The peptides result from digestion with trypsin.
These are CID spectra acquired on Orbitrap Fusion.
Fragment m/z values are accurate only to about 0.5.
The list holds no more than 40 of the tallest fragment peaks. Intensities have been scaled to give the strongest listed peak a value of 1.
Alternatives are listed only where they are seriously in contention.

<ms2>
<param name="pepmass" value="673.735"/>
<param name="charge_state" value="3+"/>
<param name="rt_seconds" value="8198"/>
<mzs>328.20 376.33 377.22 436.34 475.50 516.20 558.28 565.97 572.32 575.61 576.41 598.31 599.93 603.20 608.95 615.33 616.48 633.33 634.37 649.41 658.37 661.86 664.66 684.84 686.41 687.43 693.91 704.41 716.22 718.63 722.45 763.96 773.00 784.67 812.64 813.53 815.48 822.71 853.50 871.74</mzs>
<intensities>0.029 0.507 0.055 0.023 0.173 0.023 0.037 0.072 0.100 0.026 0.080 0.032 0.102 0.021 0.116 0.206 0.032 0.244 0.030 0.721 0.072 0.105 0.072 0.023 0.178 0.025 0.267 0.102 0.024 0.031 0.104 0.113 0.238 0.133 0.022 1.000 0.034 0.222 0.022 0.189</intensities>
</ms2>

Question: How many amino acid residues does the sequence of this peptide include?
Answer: Its length is 16 residues.

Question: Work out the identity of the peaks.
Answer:
376.33  y1 +K[TMT6plex]
475.50  y2 +V
576.41  y3 +T
633.33  y4 +G
704.41  y5 +A
572.32  b4
784.67  b6 +VL
871.74  b7 +S
608.95  b10^2+ +PFT
658.37  b11^2+ +V
693.91  b12^2+ +A
722.45  b13^2+ +G
773.00  b14^2+ +T
822.71  b15^2+ +V
686.41  y5-H2O
853.50  b7-H2O
599.93  b10-H2O^2+
649.41  b11-H2O^2+
763.96  b14-H2O^2+
813.53  b15-H2O^2+
377.22  y1 isotope
634.37  y4 isotope

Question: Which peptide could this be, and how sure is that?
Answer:
1. [TMT6plex]-DGGIVLSPFTVAGTVK[TMT6plex] | high, 99%

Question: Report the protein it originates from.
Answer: Glycoprotein 25l (PAPYR_1553, A0ABQ8UWD0), residues 51 to 66.